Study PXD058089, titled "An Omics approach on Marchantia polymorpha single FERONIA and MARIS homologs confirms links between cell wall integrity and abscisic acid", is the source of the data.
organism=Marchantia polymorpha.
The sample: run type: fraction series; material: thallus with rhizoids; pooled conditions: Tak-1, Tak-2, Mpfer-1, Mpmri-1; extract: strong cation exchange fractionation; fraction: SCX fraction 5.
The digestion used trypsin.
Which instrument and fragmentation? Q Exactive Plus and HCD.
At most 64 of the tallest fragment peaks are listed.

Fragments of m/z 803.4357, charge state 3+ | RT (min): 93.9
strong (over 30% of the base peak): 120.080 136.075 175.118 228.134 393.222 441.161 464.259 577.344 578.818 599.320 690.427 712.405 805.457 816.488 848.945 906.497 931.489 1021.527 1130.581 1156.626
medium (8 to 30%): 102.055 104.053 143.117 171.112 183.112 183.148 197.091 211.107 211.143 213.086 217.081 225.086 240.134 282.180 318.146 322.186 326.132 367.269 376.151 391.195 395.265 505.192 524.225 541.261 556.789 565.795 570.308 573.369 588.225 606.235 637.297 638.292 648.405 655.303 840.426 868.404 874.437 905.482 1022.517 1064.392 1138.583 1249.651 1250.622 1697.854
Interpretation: GLM[Oxidation]PLAIPLSENPQDGSVTALLR
How sure: 90%
Not ruled out: none
Molecular formula: C105H178N28O34S
Calculated mass: 2407.2781 Da
Precursor mass error: +3.0 ppm
Bonds covered: 8 of 22
Measured neutral mass: 2407.285 Da
Residues the ladder does not order: G1-L2, P4-A6, P8-N12, P13-D15, G16-V18, T19-L22
Annotated peaks:
mz,ion
175.118,y1
573.369,y5
816.488,y8
1156.626,y11
578.818,y11^2
848.945,y16^2
905.482,y17^2
171.112,b2
318.146,b3
599.320,b6
712.405,b7
570.308,y11-NH3^2
840.426,y16-NH3^2
648.405,b7-CH4SO
143.117,a2
282.180,int(PLA)
395.265,int(PLAI)
541.261,int(PLSEN)
102.055,Imm-E
104.053,Imm-M